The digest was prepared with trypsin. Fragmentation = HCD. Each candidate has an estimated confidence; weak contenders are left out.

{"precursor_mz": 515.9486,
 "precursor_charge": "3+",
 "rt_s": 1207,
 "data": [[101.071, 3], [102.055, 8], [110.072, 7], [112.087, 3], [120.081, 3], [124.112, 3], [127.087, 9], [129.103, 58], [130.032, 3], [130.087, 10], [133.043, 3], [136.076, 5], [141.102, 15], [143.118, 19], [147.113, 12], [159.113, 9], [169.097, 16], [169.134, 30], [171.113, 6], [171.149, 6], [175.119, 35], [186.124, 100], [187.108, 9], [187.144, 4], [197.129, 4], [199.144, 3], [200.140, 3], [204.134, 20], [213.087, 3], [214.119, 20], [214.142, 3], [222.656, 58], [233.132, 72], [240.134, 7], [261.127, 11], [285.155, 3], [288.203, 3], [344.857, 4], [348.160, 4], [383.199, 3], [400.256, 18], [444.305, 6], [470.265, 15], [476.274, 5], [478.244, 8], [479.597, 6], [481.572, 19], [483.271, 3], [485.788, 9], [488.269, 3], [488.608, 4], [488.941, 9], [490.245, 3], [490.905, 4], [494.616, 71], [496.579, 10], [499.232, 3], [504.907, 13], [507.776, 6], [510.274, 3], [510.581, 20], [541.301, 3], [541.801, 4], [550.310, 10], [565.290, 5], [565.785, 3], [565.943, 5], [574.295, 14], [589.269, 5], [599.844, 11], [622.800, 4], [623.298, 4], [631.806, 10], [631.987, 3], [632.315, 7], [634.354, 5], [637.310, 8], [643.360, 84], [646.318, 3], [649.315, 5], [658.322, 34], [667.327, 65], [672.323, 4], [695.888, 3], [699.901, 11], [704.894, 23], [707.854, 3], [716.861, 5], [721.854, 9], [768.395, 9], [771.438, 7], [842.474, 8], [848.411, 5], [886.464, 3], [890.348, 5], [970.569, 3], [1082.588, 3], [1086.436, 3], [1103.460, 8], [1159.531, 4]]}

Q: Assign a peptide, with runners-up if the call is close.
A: M[+15.9949]ISVEKAKNEPVGK
Match confidence: high, 99%

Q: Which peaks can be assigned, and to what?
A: 147.11 y1 | 204.13 y2 | 400.26 y4 | 771.44 y7 | 842.47 y8 | 970.57 y9 | 485.79 y9++ | 550.31 y10++ | 599.84 y11++ | 643.36 y12++ | 699.90 y13++ | 261.13 b2 | 348.16 b3 | 129.10 y1-H2O | 130.09 y1-NH3 | 186.12 y2-H2O | 187.11 y2-NH3 | 1082.59 y10-NH3 | 541.30 y10-H2O++ | 541.80 y10-NH3++ | 634.35 y12-H2O++ | 197.13 b2-CH4SO | 886.46 b8-NH3 | 233.13 a2 | 494.62 precursor-CH4SO+++ | 510.27 precursor-NH3+++ | 102.06 E immonium

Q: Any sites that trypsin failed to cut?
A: n = 2; after K6 and K8.

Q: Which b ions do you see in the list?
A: b2 and b3.